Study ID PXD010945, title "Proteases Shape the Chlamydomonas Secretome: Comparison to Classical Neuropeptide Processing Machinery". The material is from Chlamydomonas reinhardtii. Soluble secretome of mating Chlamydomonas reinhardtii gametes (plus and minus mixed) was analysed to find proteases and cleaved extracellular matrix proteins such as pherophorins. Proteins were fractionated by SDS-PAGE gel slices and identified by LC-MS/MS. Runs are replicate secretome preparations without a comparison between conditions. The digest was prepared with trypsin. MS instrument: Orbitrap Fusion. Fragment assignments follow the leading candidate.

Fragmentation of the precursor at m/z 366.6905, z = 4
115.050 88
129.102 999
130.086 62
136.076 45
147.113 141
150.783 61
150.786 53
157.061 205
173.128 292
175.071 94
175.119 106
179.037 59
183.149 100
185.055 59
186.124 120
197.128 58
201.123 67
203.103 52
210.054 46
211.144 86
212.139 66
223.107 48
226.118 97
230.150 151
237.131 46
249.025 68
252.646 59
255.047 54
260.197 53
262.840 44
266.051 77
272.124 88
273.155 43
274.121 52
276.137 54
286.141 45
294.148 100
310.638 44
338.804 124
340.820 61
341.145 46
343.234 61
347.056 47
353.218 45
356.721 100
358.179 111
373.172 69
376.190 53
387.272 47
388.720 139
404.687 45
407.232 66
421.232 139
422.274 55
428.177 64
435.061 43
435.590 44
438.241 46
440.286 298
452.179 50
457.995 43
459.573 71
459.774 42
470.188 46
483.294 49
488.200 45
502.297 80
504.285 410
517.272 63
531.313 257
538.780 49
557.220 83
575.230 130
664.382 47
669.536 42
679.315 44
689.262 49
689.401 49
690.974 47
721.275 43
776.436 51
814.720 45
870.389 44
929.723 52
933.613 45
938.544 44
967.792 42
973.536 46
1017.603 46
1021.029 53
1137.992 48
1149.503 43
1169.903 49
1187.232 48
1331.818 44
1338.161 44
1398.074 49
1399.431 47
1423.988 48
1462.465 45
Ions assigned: 129.102 y1-18, 130.086 y1-17, 147.113 y1, 175.071 a2, 185.055 b2-18, 230.150 y2-64, 252.646 y4^2, 273.155 int SGK, 276.137 y2-18, 294.148 y2, 343.234 y3-64, 356.721 y7-64^2, 358.179 int PLM(+15.99), 373.172 int DKE, 388.720 y7^2, 407.232 y3, 421.232 y11^3, 428.177 b4-18, 440.286 y4-64, 459.573 y12^3, 488.200 int DDKE, 504.285 y4, 557.220 b5-18, 575.230 b5, 689.401 y6, 776.436 y7
Possible sequences:
- SDDKELSGKPLM(+15.99)K [0.99]
Precursor error: -0.6 ppm
Intensity explained: 44%
Organism: Chlamydomonas reinhardtii
Precursor neutral mass: 1462.733 Da
Order not shown by the fragments: D3-E5, G8-K9